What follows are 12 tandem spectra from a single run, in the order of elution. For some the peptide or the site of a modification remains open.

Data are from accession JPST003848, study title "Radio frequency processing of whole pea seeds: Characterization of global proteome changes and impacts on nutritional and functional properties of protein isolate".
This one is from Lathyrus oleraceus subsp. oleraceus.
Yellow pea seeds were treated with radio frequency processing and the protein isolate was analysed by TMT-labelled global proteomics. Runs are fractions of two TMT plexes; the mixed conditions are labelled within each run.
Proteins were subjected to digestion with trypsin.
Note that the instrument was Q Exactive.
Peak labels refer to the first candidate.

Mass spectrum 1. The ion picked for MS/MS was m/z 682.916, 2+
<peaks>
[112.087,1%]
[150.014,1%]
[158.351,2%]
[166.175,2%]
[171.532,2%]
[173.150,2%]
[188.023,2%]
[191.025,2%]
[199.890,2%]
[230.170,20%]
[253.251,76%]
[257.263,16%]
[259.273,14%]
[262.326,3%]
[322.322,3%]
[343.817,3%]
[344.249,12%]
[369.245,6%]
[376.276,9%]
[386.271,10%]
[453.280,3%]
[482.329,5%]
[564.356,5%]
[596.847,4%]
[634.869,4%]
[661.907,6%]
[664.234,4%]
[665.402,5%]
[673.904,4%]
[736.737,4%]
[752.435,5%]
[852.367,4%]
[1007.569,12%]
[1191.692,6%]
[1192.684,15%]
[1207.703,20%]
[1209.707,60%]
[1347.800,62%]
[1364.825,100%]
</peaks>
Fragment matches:
ion	m/z
Imm-R-NH3	112.087
whole tag	230.170
y1	376.276
b1	386.271
b2-NH3	482.329
y3	564.356
y4	665.402
y5	752.435
p	1364.825
Peptide: (+229.16)-RINSTSTK(+229.16)
Reliability: 90%
Residues the ladder does not order: I2-N3, S6-T7

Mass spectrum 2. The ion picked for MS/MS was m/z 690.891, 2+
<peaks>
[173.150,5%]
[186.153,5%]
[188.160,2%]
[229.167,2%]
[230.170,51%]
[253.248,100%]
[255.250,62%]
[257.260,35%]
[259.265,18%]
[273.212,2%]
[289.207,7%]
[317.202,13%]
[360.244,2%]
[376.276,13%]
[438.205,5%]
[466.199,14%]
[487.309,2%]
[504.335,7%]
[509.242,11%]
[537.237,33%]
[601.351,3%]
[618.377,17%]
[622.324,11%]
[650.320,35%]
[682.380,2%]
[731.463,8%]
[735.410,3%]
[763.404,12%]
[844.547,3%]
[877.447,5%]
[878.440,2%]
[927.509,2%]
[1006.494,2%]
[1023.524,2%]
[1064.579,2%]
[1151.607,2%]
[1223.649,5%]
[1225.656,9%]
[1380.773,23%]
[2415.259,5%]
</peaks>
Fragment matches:
ion	m/z
whole tag	230.170
a1	289.207
b1	317.202
y1	376.276
a2	438.205
b2	466.199
y2-NH3	487.309
y2	504.335
a3	509.242
b3	537.237
y3-NH3	601.351
y3	618.377
a4	622.324
b4	650.320
p-NH3^2+	682.380
y4	731.463
a5	735.410
b5	763.404
y5	844.547
b6	877.447
y7	1064.579
p	1380.773
Peptide: [+229.1629]-SC[+45.9877]ALINQK[+229.1629]
Reliability: 90%

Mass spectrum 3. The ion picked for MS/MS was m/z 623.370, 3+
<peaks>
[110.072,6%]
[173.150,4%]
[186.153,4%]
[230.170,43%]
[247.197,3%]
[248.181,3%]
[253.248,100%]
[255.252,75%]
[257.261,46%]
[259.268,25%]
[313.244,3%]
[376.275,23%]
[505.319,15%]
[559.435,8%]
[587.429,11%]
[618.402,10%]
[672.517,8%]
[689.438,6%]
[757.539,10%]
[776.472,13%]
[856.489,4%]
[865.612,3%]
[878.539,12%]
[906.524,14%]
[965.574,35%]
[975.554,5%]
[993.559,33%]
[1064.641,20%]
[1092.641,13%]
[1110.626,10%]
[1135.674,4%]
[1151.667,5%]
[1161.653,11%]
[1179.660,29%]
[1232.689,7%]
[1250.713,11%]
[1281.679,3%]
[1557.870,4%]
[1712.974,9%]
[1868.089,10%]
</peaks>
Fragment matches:
ion	m/z
whole tag	230.170
y1	376.275
y2	505.319
a1	559.435
b1	587.429
y3	618.402
a2	672.517
y4	689.438
b3	757.539
y5	776.472
a4	878.539
b4	906.524
a5	965.574
b5-H2O	975.554
b5	993.559
a6	1064.641
b6	1092.641
a7	1151.667
b7-H2O	1161.653
b7	1179.660
b8-H2O	1232.689
b8	1250.713
y10	1281.679
p	1868.089
Peptide: [+229.1629]-K[+229.1629]LGC[+45.9877]SVSALEK[+229.1629]
Reliability: 90%
Protein's organism: Pisum sativum

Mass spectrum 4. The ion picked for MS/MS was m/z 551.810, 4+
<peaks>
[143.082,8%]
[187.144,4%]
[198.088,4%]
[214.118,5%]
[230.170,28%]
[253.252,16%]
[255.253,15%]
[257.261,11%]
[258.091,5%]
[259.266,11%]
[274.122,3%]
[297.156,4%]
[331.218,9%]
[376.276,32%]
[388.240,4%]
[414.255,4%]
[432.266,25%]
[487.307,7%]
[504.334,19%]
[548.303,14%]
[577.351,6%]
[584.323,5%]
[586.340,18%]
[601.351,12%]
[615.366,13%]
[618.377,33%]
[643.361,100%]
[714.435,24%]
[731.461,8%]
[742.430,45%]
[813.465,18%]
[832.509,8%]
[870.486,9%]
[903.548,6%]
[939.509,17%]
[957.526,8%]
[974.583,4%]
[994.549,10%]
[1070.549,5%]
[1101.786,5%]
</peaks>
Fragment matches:
ion	m/z
internal-AA	143.082
internal-GGV	214.118
whole tag	230.170
internal-MAA	274.122
b1	331.218
y1	376.276
b2-H2O	414.255
b2	432.266
y2-NH3	487.307
y2	504.334
b4	586.340
y3-NH3	601.351
a5	615.366
y3	618.377
b5	643.361
y4-NH3	714.435
y4	731.461
b6	742.430
b7	813.465
y5	832.509
b8	870.486
y6	903.548
b9-H2O	939.509
b9	957.526
y7	974.583
b10-H2O	1070.549
Peptide: (+229.16)-TTPGGVAGSMAAAATLNQK(+229.16)
Reliability: 99%
Protein's organism: Pisum sativum
Residues the ladder does not order: P3-G4, M10-A12

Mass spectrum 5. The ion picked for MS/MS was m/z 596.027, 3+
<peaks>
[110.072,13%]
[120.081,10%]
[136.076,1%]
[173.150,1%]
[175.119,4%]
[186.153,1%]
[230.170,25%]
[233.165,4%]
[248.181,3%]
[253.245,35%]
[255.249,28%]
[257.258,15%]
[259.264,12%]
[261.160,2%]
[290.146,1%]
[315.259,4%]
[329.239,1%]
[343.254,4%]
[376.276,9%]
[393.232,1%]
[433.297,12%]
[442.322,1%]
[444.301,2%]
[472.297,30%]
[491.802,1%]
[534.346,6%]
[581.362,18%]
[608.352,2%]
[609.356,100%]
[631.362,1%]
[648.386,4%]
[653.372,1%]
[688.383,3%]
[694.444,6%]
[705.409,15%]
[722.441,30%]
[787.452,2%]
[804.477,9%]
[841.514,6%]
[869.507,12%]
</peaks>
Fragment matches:
ion	m/z
Imm-H	110.072
Imm-F	120.081
whole tag	230.170
internal-IF-CO	233.165
internal-IF	261.160
a1	315.259
b1	343.254
y1	376.276
y2	433.297
a2	444.301
b2	472.297
b6^2+	491.802
y3	534.346
a3	581.362
b3	609.356
y4-NH3	631.362
y4	648.386
y5-NH3	688.383
a4	694.444
y5	705.409
b4	722.441
y6-NH3	787.452
y6	804.477
a5	841.514
b5	869.507
Peptide: (+229.16)-IEHIFLVGNTGK(+229.16)
Reliability: 99%
Protein's organism: Pisum sativum
Residues the ladder does not order: none

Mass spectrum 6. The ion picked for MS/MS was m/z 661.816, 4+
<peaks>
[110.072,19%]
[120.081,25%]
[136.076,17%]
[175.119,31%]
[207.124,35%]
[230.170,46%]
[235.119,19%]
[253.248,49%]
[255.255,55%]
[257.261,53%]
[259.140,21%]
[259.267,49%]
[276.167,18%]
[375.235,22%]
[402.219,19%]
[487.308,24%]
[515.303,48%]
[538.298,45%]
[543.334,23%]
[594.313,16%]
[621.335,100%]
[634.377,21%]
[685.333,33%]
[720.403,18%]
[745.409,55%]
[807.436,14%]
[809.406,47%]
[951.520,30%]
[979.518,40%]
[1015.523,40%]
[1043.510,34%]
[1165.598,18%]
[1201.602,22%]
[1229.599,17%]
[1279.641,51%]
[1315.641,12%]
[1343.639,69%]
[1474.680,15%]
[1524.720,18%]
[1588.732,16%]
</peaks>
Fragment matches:
ion	m/z
Imm-H	110.072
Imm-F	120.081
Imm-Y	136.076
y1	175.119
whole tag	230.170
y2-NH3	259.140
y2	276.167
y3	375.235
b2	402.219
a3	487.308
b3	515.303
y4	538.298
y5-CH4SO	621.335
y5	685.333
y6-CH4SO	720.403
b5-CH4SO	745.409
y7-CH4SO	807.436
b5	809.406
b7-CH4SO	979.518
a7	1015.523
b7	1043.510
b8-CH4SO	1165.598
a8	1201.602
b8	1229.599
b9-CH4SO	1279.641
a9	1315.641
b9	1343.639
b10	1474.680
b11-CH4SO	1524.720
b11	1588.732
Peptide: (+229.16)-DGIFM(+15.99)PHWNMNANSVM(+15.99)YVTR
Reliability: 98%
Protein's organism: Pisum sativum
Residues the ladder does not order: D1-G2, F4-M5, P6-H7, A12-V15

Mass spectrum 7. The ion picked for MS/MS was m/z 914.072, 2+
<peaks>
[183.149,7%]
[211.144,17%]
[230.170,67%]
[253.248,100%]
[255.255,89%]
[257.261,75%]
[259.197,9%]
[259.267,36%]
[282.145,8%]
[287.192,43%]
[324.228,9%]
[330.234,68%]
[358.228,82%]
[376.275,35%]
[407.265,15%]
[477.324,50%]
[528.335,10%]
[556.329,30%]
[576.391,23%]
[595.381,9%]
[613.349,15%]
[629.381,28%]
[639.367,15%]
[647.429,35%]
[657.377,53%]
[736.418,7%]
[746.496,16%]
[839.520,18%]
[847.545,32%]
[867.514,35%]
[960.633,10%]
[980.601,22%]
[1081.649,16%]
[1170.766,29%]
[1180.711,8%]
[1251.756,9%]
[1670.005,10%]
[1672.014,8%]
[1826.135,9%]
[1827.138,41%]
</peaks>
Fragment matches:
ion	m/z
internal-PL-CO	183.149
internal-PL	211.144
whole tag	230.170
a1	259.197
b1	287.192
internal-PLI	324.228
a2	330.234
b2	358.228
y1	376.275
y2	477.324
a4	528.335
b4	556.329
y3	576.391
internal-PLITVA	595.381
a5	629.381
b5-H2O	639.367
y4	647.429
b5	657.377
b6-H2O	736.418
y5	746.496
a7	839.520
y6	847.545
b7	867.514
y7	960.633
b8	980.601
b9	1081.649
y9	1170.766
b10	1180.711
b11	1251.756
p	1827.138
Peptide: (+229.16)-GAPTTPLITVAVTK(+229.16)
Reliability: 99%
Residues the ladder does not order: P3-T4, P6-L7

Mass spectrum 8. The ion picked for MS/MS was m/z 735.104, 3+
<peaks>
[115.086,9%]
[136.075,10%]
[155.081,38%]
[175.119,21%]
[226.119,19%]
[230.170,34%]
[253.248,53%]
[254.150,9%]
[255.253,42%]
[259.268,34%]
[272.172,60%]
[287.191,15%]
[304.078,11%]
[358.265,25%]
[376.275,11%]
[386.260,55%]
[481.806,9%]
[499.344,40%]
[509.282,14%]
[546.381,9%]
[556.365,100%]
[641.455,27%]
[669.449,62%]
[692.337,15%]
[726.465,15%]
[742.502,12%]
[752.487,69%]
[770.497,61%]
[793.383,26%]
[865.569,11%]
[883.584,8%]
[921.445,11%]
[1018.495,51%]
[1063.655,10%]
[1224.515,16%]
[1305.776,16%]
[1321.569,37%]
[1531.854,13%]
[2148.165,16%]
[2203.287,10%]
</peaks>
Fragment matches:
ion	m/z
y1	175.119
whole tag	230.170
b9	1531.854
p	2203.287
Peptide: (+229.16)-TDK(+229.16)WVTNLDLLTGLR
Reliability: 60%
Close rivals: (+229.16)-GVRTRPWGK(+229.16)FAAEIR at M+1 [5%]

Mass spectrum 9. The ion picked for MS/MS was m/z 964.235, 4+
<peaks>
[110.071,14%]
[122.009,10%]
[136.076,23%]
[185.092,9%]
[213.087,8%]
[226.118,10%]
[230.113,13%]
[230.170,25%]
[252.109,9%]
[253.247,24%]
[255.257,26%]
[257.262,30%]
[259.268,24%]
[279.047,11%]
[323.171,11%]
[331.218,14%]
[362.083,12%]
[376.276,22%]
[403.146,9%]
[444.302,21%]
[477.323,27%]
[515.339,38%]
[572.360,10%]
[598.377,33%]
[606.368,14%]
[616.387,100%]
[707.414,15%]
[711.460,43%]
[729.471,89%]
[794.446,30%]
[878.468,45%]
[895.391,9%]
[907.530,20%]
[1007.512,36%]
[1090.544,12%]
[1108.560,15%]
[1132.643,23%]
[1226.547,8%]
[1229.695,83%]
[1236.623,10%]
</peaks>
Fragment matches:
ion	m/z
Imm-H	110.071
Imm-Y	136.076
internal-PS	185.092
internal-PQ	226.118
internal-TQ	230.113
whole tag	230.170
internal-HN	252.109
internal-C[+45.9877]E	279.047
internal-PPQ	323.171
b1	331.218
y1	376.276
internal-PC[+45.9877]VG	403.146
b2	444.302
y2	477.323
b3	515.339
b4-H2O	598.377
y3	606.368
b4	616.387
y4	707.414
b5-H2O	711.460
b5	729.471
y5	794.446
b6	878.468
y6	907.530
b7	1007.512
b8-H2O	1090.544
b8	1108.560
y8	1132.643
y9	1229.695
b9	1236.623
Peptide: [+229.1629]-TLATIC[+45.9877]ETQYPSPC[+45.9877]VGIHNQFPPQLSTETK[+229.1629]
Reliability: 90%
Protein's organism: Pisum sativum

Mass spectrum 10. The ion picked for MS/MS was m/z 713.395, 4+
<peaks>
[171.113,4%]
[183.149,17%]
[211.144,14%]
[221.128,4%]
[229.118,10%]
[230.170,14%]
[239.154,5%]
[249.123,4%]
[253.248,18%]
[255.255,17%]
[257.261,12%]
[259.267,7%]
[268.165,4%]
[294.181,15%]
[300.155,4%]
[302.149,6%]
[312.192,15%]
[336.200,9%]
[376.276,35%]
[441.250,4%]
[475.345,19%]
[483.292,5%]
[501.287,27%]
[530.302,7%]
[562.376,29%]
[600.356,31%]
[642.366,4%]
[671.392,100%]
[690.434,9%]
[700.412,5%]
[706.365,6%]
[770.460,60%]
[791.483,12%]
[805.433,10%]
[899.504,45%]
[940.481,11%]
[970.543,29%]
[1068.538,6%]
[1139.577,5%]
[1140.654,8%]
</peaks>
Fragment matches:
ion	m/z
internal-VA	171.113
internal-LP-CO	183.149
internal-LP	211.144
internal-TF-CO	221.128
internal-VE	229.118
whole tag	230.170
internal-TF	249.123
internal-GLP	268.165
internal-PLT-H2O	294.181
internal-AVE	300.155
internal-PLT	312.192
y1	376.276
y2	475.345
b3	501.287
y3	562.376
b4	600.356
b5	671.392
y4	690.434
b6	770.460
y5	791.483
b7	899.504
y6	940.481
b8	970.543
y7	1068.538
y8	1139.577
b10	1140.654
Peptide: [+229.1629]-GVDVAVEALGLPLTFAQC[+45.9877]TQSVK[+229.1629]
Reliability: 90%
Protein's organism: Pisum sativum

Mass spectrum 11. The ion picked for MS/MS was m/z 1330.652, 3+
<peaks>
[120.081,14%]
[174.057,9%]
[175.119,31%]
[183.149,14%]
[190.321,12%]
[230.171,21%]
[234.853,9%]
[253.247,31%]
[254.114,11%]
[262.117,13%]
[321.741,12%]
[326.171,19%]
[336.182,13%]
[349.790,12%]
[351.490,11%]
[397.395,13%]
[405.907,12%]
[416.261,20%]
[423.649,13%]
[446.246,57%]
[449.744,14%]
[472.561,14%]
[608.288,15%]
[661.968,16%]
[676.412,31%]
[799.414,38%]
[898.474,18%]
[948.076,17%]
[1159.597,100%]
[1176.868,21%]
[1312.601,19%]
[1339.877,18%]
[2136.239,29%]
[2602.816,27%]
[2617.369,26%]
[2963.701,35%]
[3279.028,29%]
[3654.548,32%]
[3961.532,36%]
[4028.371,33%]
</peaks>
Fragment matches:
ion	m/z
Imm-F	120.081
y1	175.119
whole tag	230.171
internal-PID	326.171
y3	416.261
b2	446.246
y5	676.412
b6	799.414
b7	898.474
b9	1159.597
Peptide: (+229.16)-TDPQGAVNFALMMSQMEGGSPIDYNTITDLFLQR
Reliability: 60%

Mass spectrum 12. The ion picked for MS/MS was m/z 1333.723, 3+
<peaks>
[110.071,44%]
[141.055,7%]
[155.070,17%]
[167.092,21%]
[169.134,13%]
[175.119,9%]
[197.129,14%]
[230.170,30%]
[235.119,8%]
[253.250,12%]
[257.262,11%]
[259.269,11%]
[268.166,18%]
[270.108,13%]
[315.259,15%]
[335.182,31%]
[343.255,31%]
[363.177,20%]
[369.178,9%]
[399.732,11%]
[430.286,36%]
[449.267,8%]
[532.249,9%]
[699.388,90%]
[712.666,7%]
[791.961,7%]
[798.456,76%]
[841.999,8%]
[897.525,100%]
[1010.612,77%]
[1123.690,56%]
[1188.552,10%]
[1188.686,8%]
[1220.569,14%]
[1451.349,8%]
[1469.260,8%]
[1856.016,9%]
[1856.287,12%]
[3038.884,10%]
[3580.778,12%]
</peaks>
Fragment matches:
ion	m/z
Imm-H	110.071
internal-PV-CO	169.134
y1	175.119
internal-PV	197.129
whole tag	230.170
internal-HP	235.119
internal-PVA	268.166
internal-PGD	270.108
a1	315.259
b1	343.255
internal-PAGH	363.177
internal-PGDV	369.178
b2	430.286
y4	532.249
b5	699.388
b14^2+	791.961
b6	798.456
b7	897.525
b8	1010.612
b9	1123.690
y11	1220.569
Peptide: (+229.16)-LSPGDVVIIPAGHPVAITASSNLNLLGFGINAENNER
Reliability: 90%
Protein's organism: Pisum sativum
Residues the ladder does not order: P3-D5, P10-P14, V15-L26, G27-E33, N34-E36